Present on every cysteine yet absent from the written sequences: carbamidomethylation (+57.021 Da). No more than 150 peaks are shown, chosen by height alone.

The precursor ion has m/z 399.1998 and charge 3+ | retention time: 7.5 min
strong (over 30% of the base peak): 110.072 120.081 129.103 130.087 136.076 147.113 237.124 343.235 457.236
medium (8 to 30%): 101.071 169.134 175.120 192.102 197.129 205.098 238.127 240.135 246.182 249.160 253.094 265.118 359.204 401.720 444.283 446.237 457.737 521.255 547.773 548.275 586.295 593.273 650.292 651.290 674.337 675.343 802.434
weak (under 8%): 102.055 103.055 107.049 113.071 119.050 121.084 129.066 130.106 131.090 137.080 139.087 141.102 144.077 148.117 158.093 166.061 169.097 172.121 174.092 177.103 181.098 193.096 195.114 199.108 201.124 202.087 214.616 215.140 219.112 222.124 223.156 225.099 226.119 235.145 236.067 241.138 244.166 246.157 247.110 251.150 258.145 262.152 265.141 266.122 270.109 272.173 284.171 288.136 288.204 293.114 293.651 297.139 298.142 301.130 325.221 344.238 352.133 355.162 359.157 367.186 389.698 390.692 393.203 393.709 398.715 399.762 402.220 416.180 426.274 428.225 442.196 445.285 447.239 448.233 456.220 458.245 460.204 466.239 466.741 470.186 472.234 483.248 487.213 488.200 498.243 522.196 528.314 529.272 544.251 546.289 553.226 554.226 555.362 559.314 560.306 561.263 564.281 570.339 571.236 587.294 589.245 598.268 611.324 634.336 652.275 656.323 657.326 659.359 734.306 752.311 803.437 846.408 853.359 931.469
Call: TYEKDDTPVK, 0.99
Molecular formula: C52H82N12O20; Precursor mass error: +0.6 ppm; Cleavages seen: 9 of 9; Protein match: Plasmepsin III (PMIII, Q8IM15); Protein's organism: Plasmodium falciparum
Identified fragments:
m/z 237.12: a2
m/z 136.08: imm Y
m/z 129.10: y1-H2O
m/z 147.11: y1
m/z 130.09: y1-NH3
m/z 457.24: y8-H2O^2
m/z 343.24: y3
m/z 674.34: y6
m/z 265.12: b2
m/z 457.74: y8-H2O^2 iso1
m/z 444.28: y4
m/z 240.14: internal EK-H2O
m/z 169.13: internal PV-CO
m/z 547.77: y9^2
m/z 238.13: a2 iso1
m/z 802.43: y7
m/z 548.28: y9^2 iso1
m/z 401.72: y7^2
m/z 246.18: y2
m/z 675.34: y6 iso1
m/z 197.13: internal PV
m/z 803.44: y7 iso1
m/z 172.12: y3^2
m/z 559.31: y5
m/z 137.08: imm Y iso1
m/z 656.32: y6-H2O
m/z 344.24: y3 iso1
m/z 293.11: internal YE
m/z 752.31: b6
m/z 466.24: y8^2
m/z 931.47: y8
m/z 445.29: y4 iso1
m/z 102.06: imm E
m/z 148.12: y1 iso1
m/z 130.11: y1-H2O iso1
m/z 402.22: y7^2 iso1
m/z 199.11: internal TP
m/z 734.31: b6-H2O
m/z 266.12: b2 iso1
m/z 488.20: internal EKDD
m/z 359.16: internal KDD
m/z 426.27: y4-H2O
m/z 466.74: y8^2 iso1
m/z 325.22: y3-H2O
m/z 247.11: b2-H2O
m/z 657.33: y6-H2O iso1
m/z 181.10: internal TP-H2O
m/z 241.14: internal EK-H2O iso1
m/z 460.20: internal KDDT
m/z 258.15: internal EK
m/z 853.36: b7
m/z 131.09: y1-NH3 iso1

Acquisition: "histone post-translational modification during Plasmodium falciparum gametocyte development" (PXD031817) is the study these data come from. Source organism: Plasmodium falciparum 3D7. Recorded for this sample: strain: 3D7; material: gametocytes; extract: acid-extracted histones, in-gel digest. Peptides were generated by digestion with trypsin. Spectrometer: Q Exactive Plus.